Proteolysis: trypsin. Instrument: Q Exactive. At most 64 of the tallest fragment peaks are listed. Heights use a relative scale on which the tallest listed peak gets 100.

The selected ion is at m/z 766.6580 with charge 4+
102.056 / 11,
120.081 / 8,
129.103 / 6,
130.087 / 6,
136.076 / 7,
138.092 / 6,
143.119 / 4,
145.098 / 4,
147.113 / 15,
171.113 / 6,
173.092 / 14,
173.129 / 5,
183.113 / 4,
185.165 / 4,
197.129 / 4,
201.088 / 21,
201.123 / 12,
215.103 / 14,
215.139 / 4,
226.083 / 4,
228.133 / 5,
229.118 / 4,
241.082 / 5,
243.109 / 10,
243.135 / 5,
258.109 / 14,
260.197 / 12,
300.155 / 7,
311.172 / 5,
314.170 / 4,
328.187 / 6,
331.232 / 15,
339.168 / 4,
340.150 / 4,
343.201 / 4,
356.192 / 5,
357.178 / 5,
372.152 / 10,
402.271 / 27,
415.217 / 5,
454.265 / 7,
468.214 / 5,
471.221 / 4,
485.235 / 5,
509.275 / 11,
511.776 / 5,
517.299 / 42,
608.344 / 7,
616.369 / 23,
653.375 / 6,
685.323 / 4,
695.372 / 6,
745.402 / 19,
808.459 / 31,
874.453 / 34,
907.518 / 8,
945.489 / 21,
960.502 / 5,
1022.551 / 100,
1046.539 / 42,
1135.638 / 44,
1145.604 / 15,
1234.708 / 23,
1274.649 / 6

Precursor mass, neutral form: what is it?
Multiplying (m/z − 1.00728) by 4 gives a neutral mass of 3062.603 Da.

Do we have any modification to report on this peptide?
Yes, the following: deamidation on N25.

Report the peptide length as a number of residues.
The peptide is 29 residues long.

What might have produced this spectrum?
VPTPNVSLVDLVAELNQEVTAEEVN[+0.9840]AALK
ID confidence: 0.99

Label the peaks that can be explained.
147.11 y1
260.20 y2
331.23 y3
402.27 y4
517.30 y5
616.37 y6
745.40 y7
874.45 y8
945.49 y9
1046.54 y10
1145.60 y11
1274.65 y12
197.13 b2
509.28 b5
608.34 b6
695.37 b7
808.46 b8
907.52 b9
1022.55 b10
1135.64 b11
1234.71 b12
129.10 y1-H2O
130.09 y1-NH3
143.12 int(VA-CO)
145.10 int(TA-CO)
171.11 int(VA)
173.09 int(TA)
173.13 int(SL-CO)
183.11 int(SL-H2O)
201.09 int(AE)
201.12 int(SL)
215.10 int(VD)
215.14 int(EL-CO)
228.13 int(LN)
229.12 int(DL)
243.11 int(NQ)
243.14 int(EL)
258.11 int(QE)
300.16 int(VAE)
311.17 int(PNV)
314.17 int(AEL)
328.19 int(LVD)
339.17 int(ELN-H2O)
356.19 int(LNQ)
357.18 int(ELN)
372.15 int(NQE)
415.22 int(SLVD)
471.22 int(NQEV)
485.24 int(ELNQ)
102.06 E immonium

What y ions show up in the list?
y1, y2, y3, y4, y5, y6, y7, y8, y9, y10, y11 and y12.

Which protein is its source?
Glyceraldehyde-3-phosphate dehydrogenase 1 (gapA, P09124), residues 234 to 262.

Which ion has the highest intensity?
The annotation at m/z 1022.551 is b10, which stands for the first 10 residues (VPTPNVSLVD), charge 1+.

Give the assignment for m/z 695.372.
That peak, m/z 695.372, is b7: the first 7 residues (VPTPNVS), charge 1+.